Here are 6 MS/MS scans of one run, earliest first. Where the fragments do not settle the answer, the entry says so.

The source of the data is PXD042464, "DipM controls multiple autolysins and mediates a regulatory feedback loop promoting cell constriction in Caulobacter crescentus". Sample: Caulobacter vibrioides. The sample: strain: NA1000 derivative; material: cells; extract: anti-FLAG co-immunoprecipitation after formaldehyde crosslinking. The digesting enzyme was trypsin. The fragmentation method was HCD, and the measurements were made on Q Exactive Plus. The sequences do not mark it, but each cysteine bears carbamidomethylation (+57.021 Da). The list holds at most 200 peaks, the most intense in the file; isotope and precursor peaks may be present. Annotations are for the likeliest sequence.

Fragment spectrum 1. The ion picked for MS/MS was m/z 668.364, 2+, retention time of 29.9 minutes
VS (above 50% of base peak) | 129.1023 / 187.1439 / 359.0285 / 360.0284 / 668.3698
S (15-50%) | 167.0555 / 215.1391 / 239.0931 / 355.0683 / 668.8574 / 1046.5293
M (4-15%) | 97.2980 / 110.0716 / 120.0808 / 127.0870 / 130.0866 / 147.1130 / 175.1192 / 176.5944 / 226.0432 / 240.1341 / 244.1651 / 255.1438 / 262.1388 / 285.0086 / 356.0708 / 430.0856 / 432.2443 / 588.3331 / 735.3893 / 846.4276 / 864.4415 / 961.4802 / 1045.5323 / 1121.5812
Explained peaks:
ion	m/z
y1 +K	147.1130
y2 +D	262.1388
y4 +GI	432.2443
y6 +GV	588.3331
y8 +EF	864.4415
y10 +EK	1121.5812
b2 +TL	215.1391
y1-H2O	129.1023
y1-NH3	130.0866
y8-H2O	846.4276
a2	187.1439
immonium F	120.0808
Sequences that fit:
1. TLEKEFGVGIDK	very strong, 99%
Modified residues: none

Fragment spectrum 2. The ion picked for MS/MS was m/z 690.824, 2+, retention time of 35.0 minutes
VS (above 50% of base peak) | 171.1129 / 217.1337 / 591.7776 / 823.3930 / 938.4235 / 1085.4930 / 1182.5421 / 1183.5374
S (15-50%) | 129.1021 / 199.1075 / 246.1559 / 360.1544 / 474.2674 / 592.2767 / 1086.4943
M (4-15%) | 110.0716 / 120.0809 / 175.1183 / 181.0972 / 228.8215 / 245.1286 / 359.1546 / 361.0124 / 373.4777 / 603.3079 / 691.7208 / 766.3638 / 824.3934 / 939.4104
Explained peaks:
ion	m/z
y1 +R	175.1183
y2 +A	246.1559
y4 +VE	474.2674
y5 +E	603.3079
y6 +Y	766.3638
y7 +G	823.3930
y8 +D	938.4235
y9 +F	1085.4930
y10 +P	1182.5421
y10++	591.7776
b2 +PT	199.1075
b2-H2O	181.0972
a2	171.1129
internal PF-CO	217.1337
internal PF	245.1286
internal PFD	360.1544
immonium F	120.0809
y10++ M+1	592.2767
y7 M+1	824.3934
y9 M+1	1086.4943
y10 M+1	1183.5374
Sequences that fit:
1. PTPFDGYEVEAR	very strong, 99%
Modified residues: none

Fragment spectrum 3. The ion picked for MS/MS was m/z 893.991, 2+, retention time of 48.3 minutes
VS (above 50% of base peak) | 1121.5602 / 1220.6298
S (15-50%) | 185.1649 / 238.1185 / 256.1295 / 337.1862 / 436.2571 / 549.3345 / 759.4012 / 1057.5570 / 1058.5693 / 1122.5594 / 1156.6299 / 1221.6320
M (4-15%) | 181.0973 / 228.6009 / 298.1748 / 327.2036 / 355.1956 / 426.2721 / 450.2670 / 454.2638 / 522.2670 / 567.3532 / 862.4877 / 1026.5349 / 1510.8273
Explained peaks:
ion	m/z
y4	522.2670
y8	862.4877
y11 +GSD	1121.5602
y12 +V	1220.6298
y15++ +PTV	759.4012
b6	567.3532
y11-CH4SO	1057.5570
y12-CH4SO	1156.6299
y16-CH4SO	1510.8273
b5-H2O	450.2670
b6-H2O	549.3345
a2	185.1649
internal GPT-H2O	238.1185
internal GPT	256.1295
internal PTV	298.1748
internal GPTV	355.1956
internal PTVVG	454.2638
y11-CH4SO M+1	1058.5693
y11 M+1	1122.5594
y12 M+1	1221.6320
Sequences that fit:
1. VIGPTVVGSDGALVIM[+15.9949]SR	strong, 90%
Modified residues: oxidation on M16

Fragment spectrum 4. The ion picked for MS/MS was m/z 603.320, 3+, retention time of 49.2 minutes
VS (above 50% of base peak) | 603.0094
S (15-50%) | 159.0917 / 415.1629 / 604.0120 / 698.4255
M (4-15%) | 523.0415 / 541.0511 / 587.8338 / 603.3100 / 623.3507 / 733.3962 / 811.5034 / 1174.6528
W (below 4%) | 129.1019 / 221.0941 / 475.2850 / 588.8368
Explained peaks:
ion	m/z
y6	698.4255
y7 +I	811.5034
y10 +PEH	1174.6528
y10++	587.8338
y11++ +A	623.3507
y13++ +GY	733.3962
a2	129.1019
internal GY	221.0941
immonium W	159.0917
Sequences that fit:
1. VGWGYAPEHIIAPIER	strong, 90%
Modified residues: none

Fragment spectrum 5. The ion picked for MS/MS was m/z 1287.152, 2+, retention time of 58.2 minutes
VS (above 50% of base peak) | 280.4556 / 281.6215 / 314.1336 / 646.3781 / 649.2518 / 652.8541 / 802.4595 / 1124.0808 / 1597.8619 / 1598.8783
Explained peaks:
ion	m/z
y6	646.3781
y8 +GV	802.4595
y17	1597.8619
internal PES	314.1336
y17 M+1	1598.8783
Sequences that fit:
1. LVDPESGYDGPGGVIVSEGVITDVAK	weak, 60%

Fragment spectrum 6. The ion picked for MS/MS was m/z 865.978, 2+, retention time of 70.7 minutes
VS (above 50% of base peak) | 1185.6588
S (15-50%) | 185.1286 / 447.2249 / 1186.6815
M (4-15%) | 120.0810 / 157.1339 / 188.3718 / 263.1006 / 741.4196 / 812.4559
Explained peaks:
ion	m/z
y6	741.4196
y7 +A	812.4559
y10 +PYL	1185.6588
b2 +AL	185.1286
b4 +FD	447.2249
a2	157.1339
internal FD	263.1006
immonium F	120.0810
Sequences that fit:
1. ALFDVPYLAPEVQLR	strong, 90%
Modified residues: none